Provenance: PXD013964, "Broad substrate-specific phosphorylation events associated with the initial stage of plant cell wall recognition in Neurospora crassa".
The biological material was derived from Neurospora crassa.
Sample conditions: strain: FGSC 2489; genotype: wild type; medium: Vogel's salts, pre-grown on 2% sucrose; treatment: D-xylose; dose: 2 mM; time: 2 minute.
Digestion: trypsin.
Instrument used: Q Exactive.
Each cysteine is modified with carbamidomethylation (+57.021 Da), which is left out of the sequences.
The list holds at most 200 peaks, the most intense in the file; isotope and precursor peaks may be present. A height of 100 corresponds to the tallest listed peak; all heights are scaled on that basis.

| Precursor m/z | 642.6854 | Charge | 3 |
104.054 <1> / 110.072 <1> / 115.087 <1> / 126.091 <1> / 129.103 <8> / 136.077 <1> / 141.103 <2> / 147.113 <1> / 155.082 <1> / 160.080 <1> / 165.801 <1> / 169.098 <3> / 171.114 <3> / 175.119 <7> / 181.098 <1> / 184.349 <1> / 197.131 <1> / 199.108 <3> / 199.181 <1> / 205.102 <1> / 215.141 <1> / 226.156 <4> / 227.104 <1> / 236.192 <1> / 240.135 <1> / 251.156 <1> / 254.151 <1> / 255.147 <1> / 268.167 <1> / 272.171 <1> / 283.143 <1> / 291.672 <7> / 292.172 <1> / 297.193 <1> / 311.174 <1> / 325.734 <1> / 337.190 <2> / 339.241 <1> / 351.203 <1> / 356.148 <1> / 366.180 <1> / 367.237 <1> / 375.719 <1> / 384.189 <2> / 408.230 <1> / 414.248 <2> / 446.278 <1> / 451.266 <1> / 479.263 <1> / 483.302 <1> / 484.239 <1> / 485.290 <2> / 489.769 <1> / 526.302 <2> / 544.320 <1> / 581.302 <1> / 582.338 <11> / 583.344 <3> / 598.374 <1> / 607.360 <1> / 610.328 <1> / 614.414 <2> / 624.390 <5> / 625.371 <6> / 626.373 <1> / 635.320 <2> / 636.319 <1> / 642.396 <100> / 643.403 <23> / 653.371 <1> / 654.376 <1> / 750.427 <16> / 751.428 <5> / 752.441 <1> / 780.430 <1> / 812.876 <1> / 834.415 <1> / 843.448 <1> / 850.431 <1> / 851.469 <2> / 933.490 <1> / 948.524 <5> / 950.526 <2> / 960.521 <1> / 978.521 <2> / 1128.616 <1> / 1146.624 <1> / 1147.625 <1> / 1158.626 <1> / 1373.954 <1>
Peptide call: KPEEPKAPTPTPAPAAAPR
Assignment confidence: 99%
Alternative assignments: none found
Modifications: none; Theoretical neutral mass: 1925.0371 Da; Matched intensity: 35%; Organism: Neurospora crassa; Neutral mass: 1925.034 Da; Order not fixed by the main ion series: K1-P2, K6-A7, P8-T9
Annotated peaks: 169.098 b3-H2O²⁺, 171.114 int. PT-CO, 175.119 y1, 181.098 int. PT-H2O, 199.108 int. PT, 226.156 b2, 227.104 int. PE, 240.135 int. APA, 255.147 y2-NH3, 272.171 y2, 291.672 y6²⁺, 292.172 y6²⁺ M+1, 297.193 int. PKA, 311.174 int. APAA, 337.190 b3-H2O, 356.148 int. PEE, 375.719 y8²⁺, 414.248 y4, 479.263 int. PAPAAA, 484.239 b4, 485.290 y5, 489.769 b9²⁺, 581.302 b5, 582.338 y6, 583.344 y6 M+1, 653.371 y7, 654.376 y7 M+1, 750.427 y8, 751.428 y8 M+1, 780.430 b7, 851.469 y9, 948.524 y10, 950.526 a9, 960.521 b9-H2O, 978.521 b9, 1128.616 y12-H2O, 1146.624 y12, 1147.625 y12 M+1, 1158.626 b11-H2O